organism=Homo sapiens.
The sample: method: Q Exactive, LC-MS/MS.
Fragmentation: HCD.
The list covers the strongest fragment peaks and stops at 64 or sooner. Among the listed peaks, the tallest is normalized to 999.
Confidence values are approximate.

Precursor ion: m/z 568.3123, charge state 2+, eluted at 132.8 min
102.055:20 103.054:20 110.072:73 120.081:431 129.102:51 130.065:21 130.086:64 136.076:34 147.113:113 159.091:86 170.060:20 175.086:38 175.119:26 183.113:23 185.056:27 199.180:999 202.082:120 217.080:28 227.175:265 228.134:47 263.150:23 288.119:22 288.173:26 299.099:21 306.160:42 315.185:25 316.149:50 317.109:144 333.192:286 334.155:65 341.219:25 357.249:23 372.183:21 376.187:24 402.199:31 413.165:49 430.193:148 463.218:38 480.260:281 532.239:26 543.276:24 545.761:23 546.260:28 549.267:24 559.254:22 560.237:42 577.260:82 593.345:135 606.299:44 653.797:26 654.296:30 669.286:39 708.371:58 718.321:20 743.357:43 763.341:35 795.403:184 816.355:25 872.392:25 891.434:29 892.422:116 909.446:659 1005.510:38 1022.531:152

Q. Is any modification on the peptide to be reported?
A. No modification to report.

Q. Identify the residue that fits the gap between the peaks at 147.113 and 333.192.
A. Here the gap is 186.079, a match for tryptophan (W) with its residue mass of 186.079.

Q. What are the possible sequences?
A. LLNSDIFWK, probability 99%

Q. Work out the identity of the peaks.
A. Imm-F = 120.081, y1-H2O = 129.102, y1-NH3 = 130.086, y1 = 147.113, Imm-W = 159.091, a2 = 199.180, internal NS = 202.082, b2 = 227.175, internal LN = 228.134, internal NSD-H2O = 299.099, internal FW-CO = 306.160, internal SDI = 316.149, internal NSD = 317.109, y2 = 333.192, internal FW = 334.155, b3 = 341.219, internal DIF = 376.187, internal LNSD = 430.193, internal SDIF = 463.218, y3 = 480.260, b5 = 543.276, y4 = 593.345, y5 = 708.371, y6 = 795.403, y7-H2O = 891.434, y7-NH3 = 892.422, y7 = 909.446, y8-NH3 = 1005.510, y8 = 1022.531